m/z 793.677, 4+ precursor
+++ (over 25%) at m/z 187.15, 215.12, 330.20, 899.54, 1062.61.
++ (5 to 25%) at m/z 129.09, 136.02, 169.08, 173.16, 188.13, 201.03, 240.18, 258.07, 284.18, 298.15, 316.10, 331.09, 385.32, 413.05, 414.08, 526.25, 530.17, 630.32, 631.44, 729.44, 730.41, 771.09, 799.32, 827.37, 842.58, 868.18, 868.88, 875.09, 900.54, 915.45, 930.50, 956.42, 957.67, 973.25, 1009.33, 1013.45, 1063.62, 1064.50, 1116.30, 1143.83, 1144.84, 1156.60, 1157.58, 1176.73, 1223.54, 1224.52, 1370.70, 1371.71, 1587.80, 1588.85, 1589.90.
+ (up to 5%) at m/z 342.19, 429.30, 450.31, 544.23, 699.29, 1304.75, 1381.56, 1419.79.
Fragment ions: 630.32 (y6), 729.44 (y7), 842.58 (y8), 899.54 (y9), 450.31 (y9^2+), 1062.61 (y10), 1304.75 (y12), 1419.79 (y13), 1587.80 (y15), 973.25 (y18^2+), 1143.83 (y21^2+), 215.12 (b2), 330.20 (b3), 429.30 (b4), 530.17 (b5), 1009.33 (b28^3+), 129.09 (y1-H2O), 258.07 (y2-NH3), 1156.60 (b21-H2O^2+), 187.15 (a2), 868.18 (y16^2+ or b16-H2O^2+), 915.45 (y25^3+ or y17-H2O^2+), 136.02 (imm Y), 730.41 (y7 isotope), 900.54 (y9 isotope), 1063.62 (y10 isotope)
Top hit: TLDVTVEKPEDPLFPADELYGIVGANLKK, 99%
Monoisotopic mass: 3170.6751 Da

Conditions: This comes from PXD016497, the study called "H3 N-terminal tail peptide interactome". The specimen is from Xenopus laevis. Experimental condition: material: egg extract; extract: biotinylated H3.3 N-terminal tail peptide pull-down, streptavidin beads. Cleaved with trypsin. Peptides were fragmented with HCD and the spectra were recorded on Orbitrap Fusion. The fragment scans are low resolution (about ±0.5 m/z).